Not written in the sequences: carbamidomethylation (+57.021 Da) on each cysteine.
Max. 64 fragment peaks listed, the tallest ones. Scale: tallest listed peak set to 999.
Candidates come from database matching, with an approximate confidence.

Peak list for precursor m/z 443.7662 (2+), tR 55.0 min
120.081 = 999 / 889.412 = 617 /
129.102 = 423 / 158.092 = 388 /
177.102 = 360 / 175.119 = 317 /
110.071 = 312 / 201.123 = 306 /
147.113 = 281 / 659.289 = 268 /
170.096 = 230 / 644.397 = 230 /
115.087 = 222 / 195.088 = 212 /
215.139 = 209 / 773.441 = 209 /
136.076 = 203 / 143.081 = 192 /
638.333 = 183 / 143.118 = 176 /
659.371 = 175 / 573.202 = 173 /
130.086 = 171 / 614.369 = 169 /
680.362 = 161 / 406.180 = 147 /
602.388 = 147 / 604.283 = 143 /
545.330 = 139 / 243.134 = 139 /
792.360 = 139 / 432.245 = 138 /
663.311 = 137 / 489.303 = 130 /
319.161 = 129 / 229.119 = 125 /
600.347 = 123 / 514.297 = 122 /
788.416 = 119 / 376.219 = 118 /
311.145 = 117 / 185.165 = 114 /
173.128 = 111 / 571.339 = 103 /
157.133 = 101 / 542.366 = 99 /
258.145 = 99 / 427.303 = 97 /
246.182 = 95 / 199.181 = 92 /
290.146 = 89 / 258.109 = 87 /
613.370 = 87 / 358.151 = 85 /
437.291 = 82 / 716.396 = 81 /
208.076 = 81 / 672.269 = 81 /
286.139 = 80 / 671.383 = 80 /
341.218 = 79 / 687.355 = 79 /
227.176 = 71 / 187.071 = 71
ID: IEVLLGDK
ID confidence: fairly confident
Not ruled out: none
PTMs: none
Bond coverage: 6 of 7
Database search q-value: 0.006
Measured neutral mass: 885.518 Da
Peaks accounted for: 147.113 y1 | 319.161 y3 | 432.245 y4 | 545.330 y5 | 644.397 y6 | 773.441 y7 | 243.134 b2 | 129.102 y1-H2O | 130.086 y1-NH3 | 215.139 a2

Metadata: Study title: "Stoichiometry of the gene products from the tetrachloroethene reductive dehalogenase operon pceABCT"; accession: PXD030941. The protease used was trypsin. Spectra were acquired on Orbitrap Exploris 480.